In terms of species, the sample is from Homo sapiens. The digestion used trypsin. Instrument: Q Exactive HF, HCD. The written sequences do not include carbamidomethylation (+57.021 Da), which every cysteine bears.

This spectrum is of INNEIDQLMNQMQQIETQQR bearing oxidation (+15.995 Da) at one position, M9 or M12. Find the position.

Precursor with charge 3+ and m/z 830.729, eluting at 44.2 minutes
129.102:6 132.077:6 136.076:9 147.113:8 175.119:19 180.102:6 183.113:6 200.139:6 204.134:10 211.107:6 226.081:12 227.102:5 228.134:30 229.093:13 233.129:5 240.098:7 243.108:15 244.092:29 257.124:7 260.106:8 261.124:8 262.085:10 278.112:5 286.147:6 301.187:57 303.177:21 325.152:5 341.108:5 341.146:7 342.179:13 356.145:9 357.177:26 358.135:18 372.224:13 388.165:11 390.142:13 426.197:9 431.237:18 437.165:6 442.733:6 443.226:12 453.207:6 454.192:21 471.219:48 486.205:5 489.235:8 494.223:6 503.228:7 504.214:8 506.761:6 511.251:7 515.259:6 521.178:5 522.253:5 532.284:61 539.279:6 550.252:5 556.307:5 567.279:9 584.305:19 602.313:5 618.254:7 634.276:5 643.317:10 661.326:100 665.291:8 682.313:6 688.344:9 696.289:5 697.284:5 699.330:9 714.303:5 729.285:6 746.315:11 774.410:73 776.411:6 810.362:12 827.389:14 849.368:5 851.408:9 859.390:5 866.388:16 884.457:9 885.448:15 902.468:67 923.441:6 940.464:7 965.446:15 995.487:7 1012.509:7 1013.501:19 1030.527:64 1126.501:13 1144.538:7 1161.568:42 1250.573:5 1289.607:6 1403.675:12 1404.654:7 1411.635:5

The site turns out to be M9: INNEIDQLM[Oxidation]NQMQQIETQQR. Fits M9, not M12: y9 at 1161.568 and y11 at 1403.675.

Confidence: 99%
Assigned peaks:
661.326	y5
774.410	y6
902.468	y7
1030.527	y8
532.284	y4
471.219	b4
1161.568	y9
228.134	b2
244.092	internal NE
357.177	internal NEI
454.192	b4-NH3
303.177	y2
175.119	y1
584.305	b5
1013.501	y8-NH3
431.237	y3
358.135	internal NNE
885.448	y7-NH3
243.108	internal NQ
827.389	b7
342.179	b3
390.142	internal M[Oxidation]NQ
229.093	internal NN
443.226	y7-NH3++
226.081	internal NE-H2O
810.362	b7-NH3
1403.675	y11
388.165	internal QMQ
262.085	internal M[Oxidation]N
643.317	y5-H2O
567.279	b5-NH3
884.457	y7-H2O
699.330	b6
260.106	internal QM
261.124	internal LM[Oxidation]
504.214	internal DQLM[Oxidation]
940.464	b8
1012.509	y8-H2O
1144.538	y9-NH3
257.124	internal QQ
503.228	internal QLM[Oxidation]N
923.441	b8-NH3
442.733	y7-H2O++
211.107	b2-NH3
506.761	y8-H2O++
515.259	y4-NH3
286.147	y2-NH3
453.207	b4-H2O
200.139	a2
556.307	a5
325.152	b3-NH3